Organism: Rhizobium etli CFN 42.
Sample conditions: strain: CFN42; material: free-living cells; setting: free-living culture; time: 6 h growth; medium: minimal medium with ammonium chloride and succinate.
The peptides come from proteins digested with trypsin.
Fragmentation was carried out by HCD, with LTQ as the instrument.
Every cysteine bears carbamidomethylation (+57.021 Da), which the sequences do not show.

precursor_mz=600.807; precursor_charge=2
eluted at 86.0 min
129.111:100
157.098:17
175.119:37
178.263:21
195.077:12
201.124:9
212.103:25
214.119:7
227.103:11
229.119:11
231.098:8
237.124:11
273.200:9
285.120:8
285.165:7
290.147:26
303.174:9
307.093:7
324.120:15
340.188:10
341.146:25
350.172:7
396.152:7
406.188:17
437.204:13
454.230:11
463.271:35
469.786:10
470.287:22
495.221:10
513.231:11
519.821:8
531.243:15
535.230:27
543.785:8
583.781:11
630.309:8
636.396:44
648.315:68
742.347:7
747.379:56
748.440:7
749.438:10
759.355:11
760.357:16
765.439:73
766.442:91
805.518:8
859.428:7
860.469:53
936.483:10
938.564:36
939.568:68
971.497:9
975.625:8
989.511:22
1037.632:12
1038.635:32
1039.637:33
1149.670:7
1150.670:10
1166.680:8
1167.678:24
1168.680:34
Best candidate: NPELVIEACR
ID confidence: confident, 99%
Close rivals: none found
Mods: only the fixed ones; Theoretical neutral mass: 1199.5969 Da; Share of listed intensity explained: 30%; Bonds covered: 8 of 9; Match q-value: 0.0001; Protein match: 1-(5-phosphoribosyl)-5-[(5-phosphoribosylamino)methylideneamino] imidazole-4-carboxamide isomerase (hisA, Q2KE60); Species: Rhizobium etli; Observed mass: 1199.599 Da; Residues the ladder does not order: A8-C9
Peak labels:
* 648.315 = y5
* 747.379 = y6
* 860.469 = y7
* 175.119 = y1
* 535.230 = y4
* 341.146 = b3
* 212.103 = b2
* 989.511 = y8
* 406.188 = y3
* 324.120 = b3-NH3
* 437.204 = b4-NH3
* 195.077 = b2-NH3
* 454.230 = b4
* 340.188 = internal PEL
* 971.497 = y8-H2O
* 543.785 = y9++
* 630.309 = y5-H2O